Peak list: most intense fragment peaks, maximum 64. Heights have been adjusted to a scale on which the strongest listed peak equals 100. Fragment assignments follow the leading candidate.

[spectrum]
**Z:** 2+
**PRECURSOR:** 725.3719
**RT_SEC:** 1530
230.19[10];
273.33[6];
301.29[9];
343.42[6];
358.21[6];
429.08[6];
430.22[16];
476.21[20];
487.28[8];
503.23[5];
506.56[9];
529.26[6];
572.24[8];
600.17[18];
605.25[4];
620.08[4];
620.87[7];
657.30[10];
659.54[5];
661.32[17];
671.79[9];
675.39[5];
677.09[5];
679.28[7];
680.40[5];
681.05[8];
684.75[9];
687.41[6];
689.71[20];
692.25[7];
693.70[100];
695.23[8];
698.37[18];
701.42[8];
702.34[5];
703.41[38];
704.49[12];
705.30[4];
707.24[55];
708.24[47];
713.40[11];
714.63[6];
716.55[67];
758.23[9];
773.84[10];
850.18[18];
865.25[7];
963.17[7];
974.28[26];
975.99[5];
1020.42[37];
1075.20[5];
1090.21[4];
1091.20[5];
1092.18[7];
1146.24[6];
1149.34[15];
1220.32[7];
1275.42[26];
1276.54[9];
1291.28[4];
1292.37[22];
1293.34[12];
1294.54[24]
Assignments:
y4: 476.21
y5 +E: 605.25
y6 +S: 692.25
y8 +GT: 850.18
y9 +L: 963.17
y10 +G: 1020.42
y11 +E: 1149.34
b2 +(+229.16)-AE: 430.22
b3 +G: 487.28
b4 +L: 600.17
b5 +G: 657.30
b6 +T: 758.23
b8 +SE: 974.28
b11 +TAE: 1275.42
a4: 572.24
precursor-H2O++: 716.55
b11 M+1: 1276.54
Best candidate: (+229.16)-AEGLGTSETAER, 0.99
Modified residues: a TMT 6/10/11-plex tag on the N-terminus
Chemical formula: C56[13C]4H101N16[15N]O24
Calculated monoisotopic mass: 1448.7310 Da
Precursor mass error: -1.2 ppm
Intensity explained: 34%
Backbone bonds with an ion: 9 of 11
Taxon: Homo sapiens
Stretches of unproven order: T9-E11

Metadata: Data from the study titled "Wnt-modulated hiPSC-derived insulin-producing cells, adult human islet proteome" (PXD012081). Taxon: Homo sapiens. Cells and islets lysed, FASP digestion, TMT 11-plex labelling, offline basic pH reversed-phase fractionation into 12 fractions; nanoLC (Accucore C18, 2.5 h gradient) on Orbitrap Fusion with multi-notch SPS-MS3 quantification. Experimental condition: run type: fraction series; material: hiPSC-derived pancreatic endocrine cells and adult pancreatic islets (mixed in TMT pool); extract: basic pH reversed-phase peptide fraction. Proteins were subjected to digestion with trypsin. The fragmentation method was CID, and the measurements were made on Orbitrap Fusion. Fragment m/z values are accurate only to about 0.5.